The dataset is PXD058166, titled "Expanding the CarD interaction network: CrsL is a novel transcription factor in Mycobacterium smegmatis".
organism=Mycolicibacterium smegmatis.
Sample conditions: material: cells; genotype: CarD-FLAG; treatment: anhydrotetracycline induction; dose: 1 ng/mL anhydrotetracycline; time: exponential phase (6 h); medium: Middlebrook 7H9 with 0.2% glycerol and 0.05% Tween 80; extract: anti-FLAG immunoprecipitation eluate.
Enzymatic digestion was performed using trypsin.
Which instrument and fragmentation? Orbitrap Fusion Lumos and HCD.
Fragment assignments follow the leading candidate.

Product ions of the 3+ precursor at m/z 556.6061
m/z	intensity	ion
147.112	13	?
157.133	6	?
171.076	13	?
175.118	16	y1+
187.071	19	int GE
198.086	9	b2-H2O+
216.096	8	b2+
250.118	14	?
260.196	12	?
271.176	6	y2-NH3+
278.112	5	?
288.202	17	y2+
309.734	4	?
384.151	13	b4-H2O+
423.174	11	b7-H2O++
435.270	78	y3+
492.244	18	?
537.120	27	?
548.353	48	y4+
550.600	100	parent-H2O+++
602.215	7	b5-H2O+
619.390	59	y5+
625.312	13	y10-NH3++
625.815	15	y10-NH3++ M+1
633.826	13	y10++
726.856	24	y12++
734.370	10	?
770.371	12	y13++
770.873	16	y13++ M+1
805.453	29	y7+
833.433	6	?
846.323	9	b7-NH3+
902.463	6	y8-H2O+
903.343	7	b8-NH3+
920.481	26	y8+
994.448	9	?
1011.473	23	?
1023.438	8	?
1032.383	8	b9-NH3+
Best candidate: QSGEW[Dioxidation]KDGEALFLR
Assignment confidence: good
Modifications: dioxidation on W5
Formula: C73H110N20O25
Theoretical neutral mass: 1666.7951 Da
Explained intensity: 78%
From protein: Single-stranded DNA-binding protein (ssb, Q9AFI5)
Organism: Mycolicibacterium smegmatis